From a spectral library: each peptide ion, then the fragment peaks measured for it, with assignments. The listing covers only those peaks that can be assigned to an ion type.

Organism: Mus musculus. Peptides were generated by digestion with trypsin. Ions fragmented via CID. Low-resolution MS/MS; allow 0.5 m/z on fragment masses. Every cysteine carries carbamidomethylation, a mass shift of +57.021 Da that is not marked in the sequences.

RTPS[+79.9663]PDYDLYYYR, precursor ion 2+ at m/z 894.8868
424.2; 7 (b4-H3PO4) / 425.3; 2 (b4-H3PO4 13C) / 636.3; 1 (b6-H3PO4) / 734.4; 2 (b6) / 777.4; 7 (y5) /
846.3; 91 (prec-H3PO4(2+)) / 886.2; 100 (prec-H2O(2+)) / 1012.2; 4 (b8) / 1055.5; 6 (y7) / 1056.5; 4 (y7 13C) /
1267.5; 12 (y9) / 1268.5; 10 (y9 13C) / 1531.6; 3 (y11) / 1532.6; 3 (y11 13C)
Estimated confidence: 0.95